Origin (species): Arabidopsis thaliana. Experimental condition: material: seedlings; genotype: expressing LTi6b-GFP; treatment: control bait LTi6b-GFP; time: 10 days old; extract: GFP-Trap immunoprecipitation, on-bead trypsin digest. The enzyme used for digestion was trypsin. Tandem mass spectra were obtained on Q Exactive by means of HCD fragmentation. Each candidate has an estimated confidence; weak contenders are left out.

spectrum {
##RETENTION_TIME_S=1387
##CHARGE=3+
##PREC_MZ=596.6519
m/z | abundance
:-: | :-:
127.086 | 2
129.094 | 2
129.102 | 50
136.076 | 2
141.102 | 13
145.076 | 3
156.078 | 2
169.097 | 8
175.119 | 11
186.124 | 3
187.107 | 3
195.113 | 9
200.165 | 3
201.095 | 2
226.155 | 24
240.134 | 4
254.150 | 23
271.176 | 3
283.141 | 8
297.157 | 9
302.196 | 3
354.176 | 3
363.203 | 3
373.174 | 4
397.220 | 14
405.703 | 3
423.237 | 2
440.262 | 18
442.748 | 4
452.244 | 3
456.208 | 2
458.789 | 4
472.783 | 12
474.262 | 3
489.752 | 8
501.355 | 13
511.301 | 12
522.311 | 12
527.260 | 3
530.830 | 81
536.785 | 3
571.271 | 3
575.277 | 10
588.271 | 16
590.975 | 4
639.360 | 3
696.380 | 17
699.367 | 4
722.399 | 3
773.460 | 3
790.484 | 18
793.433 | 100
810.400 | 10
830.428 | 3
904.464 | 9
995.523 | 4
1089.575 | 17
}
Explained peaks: 187.107 y2 +PA; 440.262 y4 +PR; 511.301 y5 +A; 639.360 y6 +Q; 696.380 y7 +G; 793.433 y8 +P; 397.220 y8²⁺; 1089.575 y11 +PAQ; 830.428 y16²⁺; 373.174 b3 +KED; 571.271 b5 +TP; 699.367 b6 +K; 995.523 b9 +PAQ; 169.097 y2-H2O; 423.237 y4-NH3; 904.464 y9-NH3; 536.785 y11-NH3²⁺; 240.134 b2-H2O; 456.208 b4-H2O; 489.752 b9-NH3²⁺; 590.975 prec-NH3³⁺; 283.141 internal QPG; 297.157 internal PAQ; 354.176 internal AQPG
Candidate sequences:
- KEDTPKPAQPGQAPRPA, 99%
Modifications: none | Theoretical neutral mass: 1786.9326 Da | Explained intensity: 43% | Bonds covered: 10 of 16 | Neutral mass: 1786.934 Da | Cleavage: one end was not made by the enzyme